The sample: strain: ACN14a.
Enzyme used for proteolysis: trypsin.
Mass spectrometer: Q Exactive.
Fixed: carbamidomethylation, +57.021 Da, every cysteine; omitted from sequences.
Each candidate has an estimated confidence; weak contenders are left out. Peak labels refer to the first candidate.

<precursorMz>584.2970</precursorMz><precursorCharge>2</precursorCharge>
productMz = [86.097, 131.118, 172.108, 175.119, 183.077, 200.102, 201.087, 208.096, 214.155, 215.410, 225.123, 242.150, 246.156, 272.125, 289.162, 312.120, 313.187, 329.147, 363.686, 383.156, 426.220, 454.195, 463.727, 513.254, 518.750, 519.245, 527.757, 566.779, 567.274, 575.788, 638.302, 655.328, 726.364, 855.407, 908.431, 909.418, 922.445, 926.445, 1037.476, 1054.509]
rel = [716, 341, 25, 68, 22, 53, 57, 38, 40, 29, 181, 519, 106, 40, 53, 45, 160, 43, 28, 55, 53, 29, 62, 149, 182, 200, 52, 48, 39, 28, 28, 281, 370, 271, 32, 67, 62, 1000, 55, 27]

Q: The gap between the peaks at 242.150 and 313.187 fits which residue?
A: Between the peaks lies a gap of 71.037, matching alanine (A), for which the residue mass is 71.037.

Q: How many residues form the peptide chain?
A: Residues: 11.

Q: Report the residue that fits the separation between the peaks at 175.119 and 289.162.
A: The gap amounts to 114.043; the matching residue is asparagine (N) at residue mass 114.043.

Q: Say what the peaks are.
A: y1 at 175.119, y2 at 289.162, y3 at 426.220, y4 at 513.254, y7 at 726.364, y7 2+ at 363.686, y8 at 855.407, y9 at 926.445, y9 2+ at 463.727, y10 at 1054.509, y10 2+ at 527.757, b2 at 242.150, b3 at 313.187, y9-H2O at 908.431, y9-NH3 at 909.418, y10-NH3 at 1037.476, y10-H2O 2+ at 518.750, y10-NH3 2+ at 519.245, b2-NH3 at 225.123, b6-NH3 at 567.274, a2 at 214.155, precursor-NH3 2+ at 575.788, internal QA-CO at 172.108, internal AE-H2O at 183.077, internal QA at 200.102, internal AE at 201.087, internal AEA at 272.125, internal QAE at 329.147, L/I immonium at 86.097

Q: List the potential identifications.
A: IQAEAAASHNR (very strong, 99%)

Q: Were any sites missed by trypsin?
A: Zero.

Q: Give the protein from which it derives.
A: Membrane protein (Partial) putative signaling pathway G-protein coupled receptor protein (FRAAL0521, Q0RTA5), residues 288 to 298.

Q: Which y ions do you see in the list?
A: y1, y2, y3, y4, y7, y8, y9 and y10.

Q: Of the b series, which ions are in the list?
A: b2 and b3.